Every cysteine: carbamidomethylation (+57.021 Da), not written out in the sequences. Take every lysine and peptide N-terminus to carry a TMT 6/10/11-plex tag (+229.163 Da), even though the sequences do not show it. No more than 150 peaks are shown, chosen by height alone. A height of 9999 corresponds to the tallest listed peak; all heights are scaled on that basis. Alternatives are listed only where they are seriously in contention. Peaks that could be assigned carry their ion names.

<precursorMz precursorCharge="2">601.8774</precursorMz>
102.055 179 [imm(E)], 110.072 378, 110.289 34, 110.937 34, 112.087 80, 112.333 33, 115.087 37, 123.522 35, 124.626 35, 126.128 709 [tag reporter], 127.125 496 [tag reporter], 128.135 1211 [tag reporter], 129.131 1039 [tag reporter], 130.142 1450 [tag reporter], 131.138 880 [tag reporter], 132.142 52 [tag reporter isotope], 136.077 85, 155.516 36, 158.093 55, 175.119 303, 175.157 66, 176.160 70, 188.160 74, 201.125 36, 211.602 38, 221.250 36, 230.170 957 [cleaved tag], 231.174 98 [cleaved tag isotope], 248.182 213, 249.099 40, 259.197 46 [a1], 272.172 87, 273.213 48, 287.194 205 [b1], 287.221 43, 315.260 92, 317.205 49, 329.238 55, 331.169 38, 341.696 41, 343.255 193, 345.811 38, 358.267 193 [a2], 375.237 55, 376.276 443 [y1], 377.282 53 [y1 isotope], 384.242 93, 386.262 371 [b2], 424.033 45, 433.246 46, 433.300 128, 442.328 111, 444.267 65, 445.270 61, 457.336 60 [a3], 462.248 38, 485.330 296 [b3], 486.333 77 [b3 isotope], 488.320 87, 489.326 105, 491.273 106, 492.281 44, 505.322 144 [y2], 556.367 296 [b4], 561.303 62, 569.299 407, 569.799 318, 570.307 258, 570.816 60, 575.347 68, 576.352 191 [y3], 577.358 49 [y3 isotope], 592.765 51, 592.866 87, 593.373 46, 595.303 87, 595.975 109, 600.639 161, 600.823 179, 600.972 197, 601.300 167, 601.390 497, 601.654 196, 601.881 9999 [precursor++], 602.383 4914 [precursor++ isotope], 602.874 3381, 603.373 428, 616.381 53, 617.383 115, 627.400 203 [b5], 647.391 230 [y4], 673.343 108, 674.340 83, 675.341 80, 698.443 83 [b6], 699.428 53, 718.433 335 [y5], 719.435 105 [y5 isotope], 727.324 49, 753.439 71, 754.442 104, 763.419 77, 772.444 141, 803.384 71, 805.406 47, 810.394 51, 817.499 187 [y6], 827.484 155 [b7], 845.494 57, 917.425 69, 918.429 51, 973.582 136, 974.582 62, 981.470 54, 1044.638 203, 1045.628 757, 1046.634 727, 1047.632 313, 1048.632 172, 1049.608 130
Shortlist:
1) GVVAAAEK (firm)
Chemical formula: C48[13C]8H97N11[15N]2O15 | Monoisotopic mass: 1201.7436 Da | Explained intensity: 65% | Cleavages seen: 7 of 7 | Observed mass: 1201.740 Da

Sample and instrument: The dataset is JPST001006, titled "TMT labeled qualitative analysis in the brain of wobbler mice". Biological source: Mus musculus. Brain proteins digested, TMT-labelled, pooled, high-pH reversed-phase fractionated; LC-MS/MS on Q Exactive. Sample details: material: brain; tmt mix: wobbler and wild type; fraction: 12. The proteins had been digested by trypsin. Instrument | Q Exactive.